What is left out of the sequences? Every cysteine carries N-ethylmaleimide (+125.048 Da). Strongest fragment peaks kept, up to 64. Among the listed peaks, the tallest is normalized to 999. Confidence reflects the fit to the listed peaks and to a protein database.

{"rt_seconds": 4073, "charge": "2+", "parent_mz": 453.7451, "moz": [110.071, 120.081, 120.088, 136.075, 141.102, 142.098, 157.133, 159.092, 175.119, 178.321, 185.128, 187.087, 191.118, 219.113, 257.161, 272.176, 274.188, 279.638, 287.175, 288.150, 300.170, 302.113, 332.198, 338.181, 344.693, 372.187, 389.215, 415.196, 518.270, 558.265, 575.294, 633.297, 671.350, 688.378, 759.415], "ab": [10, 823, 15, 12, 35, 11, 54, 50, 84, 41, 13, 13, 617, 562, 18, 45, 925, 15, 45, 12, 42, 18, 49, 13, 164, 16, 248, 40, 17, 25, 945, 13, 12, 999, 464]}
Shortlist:
- FAIWDVR, probability 0.99
Chemical formula: C44H63N11O10
Calculated mass: 905.4759 Da
Precursor mass error: -0.3 ppm
Share of listed intensity explained: 97%
Bonds covered: 6 of 6
Annotated peaks: 688.378 (y5), 575.294 (y4), 274.188 (y2), 120.081 (imm F), 191.118 (a2), 219.113 (b2), 759.415 (y6), 389.215 (y3), 344.693 (y5++), 175.119 (y1), 157.133 (internal AI-CO), 159.092 (imm W), 332.198 (b3), 272.176 (internal IW-CO), 300.170 (internal IW), 415.196 (internal IWD), 558.265 (y4-NH3), 257.161 (y2-NH3), 302.113 (internal WD), 372.187 (y3-NH3), 279.638 (y4-NH3++), 633.297 (b5), 185.128 (internal AI), 671.350 (y5-NH3), 288.150 (y4++)

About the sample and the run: Organisms in this study: Yarrowia lipolytica and Rhodotorula toruloides. Enzyme: trypsin. Fragmentation technique: HCD.